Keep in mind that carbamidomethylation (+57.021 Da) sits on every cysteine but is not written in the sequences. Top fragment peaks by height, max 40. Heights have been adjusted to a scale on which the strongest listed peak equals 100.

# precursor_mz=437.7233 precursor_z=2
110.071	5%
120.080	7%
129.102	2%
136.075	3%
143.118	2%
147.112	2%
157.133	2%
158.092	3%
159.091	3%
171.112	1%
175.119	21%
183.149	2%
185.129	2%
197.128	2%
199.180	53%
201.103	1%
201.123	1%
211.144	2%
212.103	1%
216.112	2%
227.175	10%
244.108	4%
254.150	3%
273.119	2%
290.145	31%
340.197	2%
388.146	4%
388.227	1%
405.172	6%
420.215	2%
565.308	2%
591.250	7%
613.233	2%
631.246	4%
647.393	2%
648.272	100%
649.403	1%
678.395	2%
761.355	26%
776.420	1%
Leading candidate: LLGWDDR 99%
Theoretical neutral mass: 873.4345 Da
Precursor mass error: -2.8 ppm
Bonds covered: 6 of 6
Source protein: Protein THEM6 (THEM6, Q8WUY1)
Observed mass: 873.432 Da
Order not fixed by the main ion series: none
Fragment annotation:
110.071	5% (?)
120.080	7% (?)
129.102	2% (?)
136.075	3% (?)
143.118	2% (LG-CO internal)
147.112	2% (?)
157.133	2% (?)
158.092	3% (y1-NH3)
159.091	3% (immonium W)
171.112	1% (LG internal)
175.119	21% (y1)
183.149	2% (?)
185.129	2% (?)
197.128	2% (?)
199.180	53% (a2)
201.103	1% (?)
201.123	1% (?)
211.144	2% (?)
212.103	1% (?)
216.112	2% (GW-CO internal)
227.175	10% (b2)
244.108	4% (GW internal)
254.150	3% (?)
273.119	2% (y2-NH3)
290.145	31% (y2)
340.197	2% (?)
388.146	4% (y3-NH3)
388.227	1% (?)
405.172	6% (y3)
420.215	2% (?)
565.308	2% (?)
591.250	7% (y4)
613.233	2% (?)
631.246	4% (y5-NH3)
647.393	2% (?)
648.272	100% (y5)
649.403	1% (?)
678.395	2% (?)
761.355	26% (y6)
776.420	1% (?)

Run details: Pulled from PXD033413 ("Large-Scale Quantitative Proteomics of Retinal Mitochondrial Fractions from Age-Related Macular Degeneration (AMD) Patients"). Source species: Homo sapiens. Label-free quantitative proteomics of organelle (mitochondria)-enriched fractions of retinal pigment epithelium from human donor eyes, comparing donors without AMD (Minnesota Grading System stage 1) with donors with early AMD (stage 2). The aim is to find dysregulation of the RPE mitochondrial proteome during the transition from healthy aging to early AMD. Sample conditions: material: retinal pigment epithelium, organelle-enriched fraction; clinical group: early AMD (Minnesota Grading System stage 2). Digestion was done with trypsin. Instrument for these spectra: Orbitrap Fusion Lumos.